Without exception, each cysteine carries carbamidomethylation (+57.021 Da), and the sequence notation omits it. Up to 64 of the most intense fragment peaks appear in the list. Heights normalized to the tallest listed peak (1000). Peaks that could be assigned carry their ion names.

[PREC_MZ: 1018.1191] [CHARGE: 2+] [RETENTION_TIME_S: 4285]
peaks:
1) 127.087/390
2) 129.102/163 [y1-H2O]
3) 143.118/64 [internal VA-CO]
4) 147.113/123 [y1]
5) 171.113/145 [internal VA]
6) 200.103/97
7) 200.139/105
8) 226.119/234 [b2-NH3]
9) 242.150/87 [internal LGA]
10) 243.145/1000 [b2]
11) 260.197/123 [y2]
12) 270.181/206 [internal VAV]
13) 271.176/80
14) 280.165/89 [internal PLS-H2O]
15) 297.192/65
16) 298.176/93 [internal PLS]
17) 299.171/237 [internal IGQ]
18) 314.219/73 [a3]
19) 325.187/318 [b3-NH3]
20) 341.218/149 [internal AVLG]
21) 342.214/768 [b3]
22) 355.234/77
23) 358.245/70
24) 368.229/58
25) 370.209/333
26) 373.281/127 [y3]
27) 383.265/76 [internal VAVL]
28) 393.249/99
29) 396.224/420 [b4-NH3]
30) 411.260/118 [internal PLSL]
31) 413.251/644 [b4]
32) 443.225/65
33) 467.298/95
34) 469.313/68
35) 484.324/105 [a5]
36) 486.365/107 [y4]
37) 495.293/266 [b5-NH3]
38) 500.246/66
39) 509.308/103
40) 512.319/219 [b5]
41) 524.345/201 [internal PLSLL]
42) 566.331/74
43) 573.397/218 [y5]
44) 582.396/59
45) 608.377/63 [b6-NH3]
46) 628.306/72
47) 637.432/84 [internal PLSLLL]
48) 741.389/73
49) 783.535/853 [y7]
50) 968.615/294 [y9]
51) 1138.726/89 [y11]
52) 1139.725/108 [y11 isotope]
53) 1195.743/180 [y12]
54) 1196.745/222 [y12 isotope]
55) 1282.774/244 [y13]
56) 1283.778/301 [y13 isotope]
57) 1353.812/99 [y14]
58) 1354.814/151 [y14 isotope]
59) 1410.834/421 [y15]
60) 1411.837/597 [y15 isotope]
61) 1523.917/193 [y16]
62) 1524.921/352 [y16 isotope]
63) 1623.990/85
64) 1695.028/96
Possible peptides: {"[Carbamyl]-AKVAVLGASGGIGQPLSLLLK": "90%", "AK[Carbamyl]VAVLGASGGIGQPLSLLLK": "5%"}
Localization is not certain.
Modifications: carbamylation on the N-terminus; Chemical formula: C92H163N25O26; Calculated monoisotopic mass: 2034.2201 Da; Precursor error: +1.7 ppm; Intensity explained: 83%; Backbone bonds with an ion: 16 of 20; Taxon: Homo sapiens; Order not shown by the fragments: A1-K2, G11-I12, G13-Q14, P15-L16

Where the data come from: The sample derives from Homo sapiens. MS2 fragmentation method: HCD.